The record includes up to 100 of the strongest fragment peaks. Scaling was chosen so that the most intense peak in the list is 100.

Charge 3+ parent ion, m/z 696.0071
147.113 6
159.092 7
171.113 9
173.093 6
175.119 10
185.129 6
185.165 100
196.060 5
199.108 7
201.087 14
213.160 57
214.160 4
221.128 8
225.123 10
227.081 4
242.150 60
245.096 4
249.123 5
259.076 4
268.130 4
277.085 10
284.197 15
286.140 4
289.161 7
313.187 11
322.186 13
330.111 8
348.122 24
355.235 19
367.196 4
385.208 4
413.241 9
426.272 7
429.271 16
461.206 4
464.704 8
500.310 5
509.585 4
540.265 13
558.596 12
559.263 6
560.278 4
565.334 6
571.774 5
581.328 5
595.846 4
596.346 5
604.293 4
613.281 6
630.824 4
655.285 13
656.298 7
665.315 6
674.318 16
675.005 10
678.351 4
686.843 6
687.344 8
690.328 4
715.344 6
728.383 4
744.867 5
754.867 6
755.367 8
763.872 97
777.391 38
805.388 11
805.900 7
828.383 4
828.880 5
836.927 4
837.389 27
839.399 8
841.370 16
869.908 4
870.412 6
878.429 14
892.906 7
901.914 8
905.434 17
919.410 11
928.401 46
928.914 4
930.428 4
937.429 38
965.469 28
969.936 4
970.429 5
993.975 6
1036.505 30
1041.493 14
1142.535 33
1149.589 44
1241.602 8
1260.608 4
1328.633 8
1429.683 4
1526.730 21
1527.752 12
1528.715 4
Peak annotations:
m/z 159.092: immonium W
m/z 171.113: internal PT-CO
m/z 173.093: internal AE-CO
m/z 175.119: y(1)
m/z 185.129: internal IA
m/z 185.165: a(2)
m/z 199.108: internal PT
m/z 201.087: internal AE
m/z 213.160: b(2)
m/z 245.096: internal M[Oxidation]P
m/z 259.076: internal EM[Oxidation]-H2O
m/z 268.130: internal PTS-H2O
m/z 277.085: internal EM[Oxidation]
m/z 284.197: b(3)
m/z 286.140: internal PTS
m/z 289.161: y(2)
m/z 330.111: internal AEM[Oxidation]-H2O
m/z 348.122: internal AEM[Oxidation]
m/z 385.208: internal PTSV
m/z 413.241: b(4)
m/z 461.206: internal IAEM[Oxidation]
m/z 464.704: y(7)(2+)
m/z 540.265: y(4)
m/z 560.278: b(5)
m/z 571.774: y(9)(2+)
m/z 655.285: y(5)
m/z 690.328: precursor-NH3(3+)
m/z 715.344: y(12)(2+)
m/z 754.867: y(13)-H2O(2+)
m/z 755.367: y(13)-H2O(2+) isotope
m/z 763.872: y(13)(2+)
m/z 805.388: y(14)-CH4SO(2+)
m/z 828.383: y(14)-H2O(2+)
m/z 828.880: y(14)-NH3(2+)
m/z 837.389: y(14)(2+)
m/z 841.370: y(6)
m/z 869.908: y(15)-CH4SO(2+)
m/z 870.412: y(15)-CH4SO(2+) isotope
m/z 892.906: y(15)-H2O(2+)
m/z 901.914: y(15)(2+)
m/z 905.434: y(16)-CH4SO(2+)
m/z 928.401: y(7)
m/z 928.914: y(16)-NH3(2+)
m/z 937.429: y(16)(2+)
m/z 993.975: y(17)(2+)
m/z 1041.493: y(8)
m/z 1142.535: y(9)
m/z 1241.602: y(10)
m/z 1328.633: y(11)
m/z 1429.683: y(12)
m/z 1526.730: y(13)
Best candidate: VIAEM[Oxidation]PTSVTISWDNHNR - firm
Formula: C89H140N26O30S
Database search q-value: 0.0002
From protein: Fibronectin type-III domain-containing protein (WBGene00107389, A0A8R1UDF7)

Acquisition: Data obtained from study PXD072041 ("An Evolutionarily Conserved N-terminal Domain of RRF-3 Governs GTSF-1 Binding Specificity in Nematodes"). The study covers Caenorhabditis briggsae and Pristionchus pacificus. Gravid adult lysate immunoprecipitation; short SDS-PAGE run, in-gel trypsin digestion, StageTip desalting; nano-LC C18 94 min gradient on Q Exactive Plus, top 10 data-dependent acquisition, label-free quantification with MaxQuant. Sample details: material: whole animals (gravid adults); genotype: wild type; treatment: IgG control (rabbit IgG); time: adult; extract: immunoprecipitation. Protein digestion was performed with trypsin. Instrument: Q Exactive Plus, HCD.